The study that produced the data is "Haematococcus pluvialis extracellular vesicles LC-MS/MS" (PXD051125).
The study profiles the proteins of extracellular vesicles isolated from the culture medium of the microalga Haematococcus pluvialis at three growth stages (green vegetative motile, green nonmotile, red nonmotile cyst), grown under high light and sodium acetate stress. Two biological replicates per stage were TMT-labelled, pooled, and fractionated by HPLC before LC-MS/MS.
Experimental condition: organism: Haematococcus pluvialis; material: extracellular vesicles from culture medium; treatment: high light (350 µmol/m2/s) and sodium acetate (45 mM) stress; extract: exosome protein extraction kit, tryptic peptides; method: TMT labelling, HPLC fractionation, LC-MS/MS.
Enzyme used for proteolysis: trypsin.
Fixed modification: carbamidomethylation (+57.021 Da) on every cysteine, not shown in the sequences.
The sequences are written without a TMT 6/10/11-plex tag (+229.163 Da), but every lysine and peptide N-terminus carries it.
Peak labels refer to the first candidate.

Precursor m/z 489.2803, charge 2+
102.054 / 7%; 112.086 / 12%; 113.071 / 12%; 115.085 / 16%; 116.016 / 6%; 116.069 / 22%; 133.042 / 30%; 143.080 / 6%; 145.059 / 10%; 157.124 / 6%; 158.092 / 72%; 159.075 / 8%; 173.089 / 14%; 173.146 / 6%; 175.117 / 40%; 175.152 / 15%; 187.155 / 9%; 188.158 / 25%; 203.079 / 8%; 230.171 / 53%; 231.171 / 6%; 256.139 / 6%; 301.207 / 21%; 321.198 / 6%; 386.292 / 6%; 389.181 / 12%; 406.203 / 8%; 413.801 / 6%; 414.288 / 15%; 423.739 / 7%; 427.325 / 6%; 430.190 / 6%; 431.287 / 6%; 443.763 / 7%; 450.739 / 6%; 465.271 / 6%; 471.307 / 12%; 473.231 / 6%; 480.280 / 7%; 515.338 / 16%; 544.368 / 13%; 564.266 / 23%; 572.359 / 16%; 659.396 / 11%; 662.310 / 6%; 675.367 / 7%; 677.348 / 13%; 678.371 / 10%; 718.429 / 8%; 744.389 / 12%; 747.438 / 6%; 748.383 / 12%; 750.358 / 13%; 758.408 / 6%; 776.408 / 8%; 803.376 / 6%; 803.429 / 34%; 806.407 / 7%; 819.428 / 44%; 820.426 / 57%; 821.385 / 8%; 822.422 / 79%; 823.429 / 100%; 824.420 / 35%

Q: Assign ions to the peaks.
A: 175.12 [y1+]; 406.20 [y4+]; 564.27 [y6+]; 677.35 [y7+]; 301.21 [b1+]; 414.29 [b2+]; 471.31 [b3+]; 572.36 [b4+]; 659.40 [b5+]; 803.43 [b7+]; 158.09 [y1-NH3+]; 389.18 [y4-NH3+]; 386.29 [a2+]; 480.28 [parent-H2O++]; 112.09 [Imm-R-NH3]

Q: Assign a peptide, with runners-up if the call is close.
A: AIGTSSGR
Est. probability: 0.99

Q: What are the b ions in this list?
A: b1, b2, b3, b4, b5 and b7.

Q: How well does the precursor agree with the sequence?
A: Computed m/z 489.2825, giving -4.5 ppm error.

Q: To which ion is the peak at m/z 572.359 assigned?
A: At m/z 572.359: b4+, corresponding to the first 4 residues (AIGT), charge 1+.